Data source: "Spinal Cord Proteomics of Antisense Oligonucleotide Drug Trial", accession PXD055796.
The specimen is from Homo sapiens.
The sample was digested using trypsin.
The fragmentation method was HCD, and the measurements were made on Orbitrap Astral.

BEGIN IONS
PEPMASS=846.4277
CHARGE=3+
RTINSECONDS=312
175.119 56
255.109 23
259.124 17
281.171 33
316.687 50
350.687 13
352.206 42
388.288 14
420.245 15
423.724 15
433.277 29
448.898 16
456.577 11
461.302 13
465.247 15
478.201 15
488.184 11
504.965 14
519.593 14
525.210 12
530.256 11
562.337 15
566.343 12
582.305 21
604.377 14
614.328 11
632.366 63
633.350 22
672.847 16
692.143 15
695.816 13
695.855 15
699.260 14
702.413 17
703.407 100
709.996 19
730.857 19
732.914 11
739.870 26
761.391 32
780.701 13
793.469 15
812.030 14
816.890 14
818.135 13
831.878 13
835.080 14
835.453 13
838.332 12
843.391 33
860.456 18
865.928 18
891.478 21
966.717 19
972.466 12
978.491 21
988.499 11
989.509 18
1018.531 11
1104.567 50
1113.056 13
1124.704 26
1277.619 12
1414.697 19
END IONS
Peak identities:
  175.119 y1
  433.277 b1
  604.377 a3
  614.328 y5-H2O
  632.366 b3
  703.407 b4
  761.391 y6
  860.456 y7
  891.478 b6
  972.466 y8-NH3
  978.491 b7
  989.509 y8
  1277.619 b10
  1414.697 y13-NH3
Peptide: [TMTpro]-QQAAMGSQGNLSAEVEQATR[Deamidated]R 85% or [TMTpro]-QQAAMGSQGNLSAEVEQ[Deamidated]ATRR 10%
The doubt is over which residue is modified.
Modified residues: a TMTpro tag on the N-terminus and citrullination on R20; Chemical formula: C96[13C]7H174N32[15N]2O38S; Share of listed intensity explained: 32%; Protein match: V-type proton ATPase subunit G 2 (ATP6V1G2, O95670); Position in protein: 59-79; Observed mass: 2536.261 Da